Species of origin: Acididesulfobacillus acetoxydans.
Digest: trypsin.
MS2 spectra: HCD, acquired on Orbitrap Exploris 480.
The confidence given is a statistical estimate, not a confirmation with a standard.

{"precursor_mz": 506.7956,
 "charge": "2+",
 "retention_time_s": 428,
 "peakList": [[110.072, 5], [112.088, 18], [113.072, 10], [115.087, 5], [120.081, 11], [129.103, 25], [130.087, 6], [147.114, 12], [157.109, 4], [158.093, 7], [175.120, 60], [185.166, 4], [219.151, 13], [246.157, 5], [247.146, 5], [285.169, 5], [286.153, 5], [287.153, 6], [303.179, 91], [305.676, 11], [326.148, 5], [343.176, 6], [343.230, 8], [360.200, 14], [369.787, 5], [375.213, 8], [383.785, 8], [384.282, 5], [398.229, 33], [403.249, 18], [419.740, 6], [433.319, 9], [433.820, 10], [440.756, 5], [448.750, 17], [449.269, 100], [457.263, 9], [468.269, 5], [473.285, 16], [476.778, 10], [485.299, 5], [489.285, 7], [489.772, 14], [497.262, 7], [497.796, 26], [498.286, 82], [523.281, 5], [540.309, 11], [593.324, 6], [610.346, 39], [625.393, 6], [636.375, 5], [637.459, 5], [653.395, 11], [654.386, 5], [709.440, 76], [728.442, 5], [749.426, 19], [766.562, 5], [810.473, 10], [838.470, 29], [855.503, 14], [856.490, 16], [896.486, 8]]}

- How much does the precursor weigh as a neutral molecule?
  Applying (m/z − 1.00728) × 2 yields 1011.577 Da.

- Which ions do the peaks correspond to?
  175.120 is y1 +R, 303.179 is y2 +Q, 360.200 is y3 +G, 473.285 is y4 +L, 610.346 is y5 +H, 305.676 is y5++, 457.263 is y7++ +FR, 247.146 is b2 +VF, 403.249 is b3 +R, 540.309 is b4 +H, 653.395 is b5 +L, 838.470 is b7 +GQ, 419.740 is b7++, 157.109 is y1-H2O, 158.093 is y1-NH3, 285.169 is y2-H2O, 286.153 is y2-NH3, 343.176 is y3-NH3, 593.324 is y5-NH3, 749.426 is y6-NH3, 375.213 is y6-NH3++, 896.486 is y7-NH3, 448.750 is y7-NH3++, 523.281 is b4-NH3, 219.151 is a2, 625.393 is a5, 810.473 is a7, 497.796 is precursor-H2O++, 498.286 is precursor-NH3++, 110.072 is immonium H, 112.088 is immonium R-NH3, 120.081 is immonium F

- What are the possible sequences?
  VFRHLGQR
Confidence: 99%
Next best: n/a

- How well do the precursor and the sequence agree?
  The calculated value is m/z 506.7936, and the resulting error is +4.0 ppm.

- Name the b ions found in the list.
  b2, b3, b4, b5 and b7.

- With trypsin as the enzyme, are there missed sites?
  The chain stayed uncut after R3, which makes 1.

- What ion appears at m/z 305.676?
  Assignment for m/z 305.676: y5++, i.e. the last 5 residues (HLGQR), charge 2+.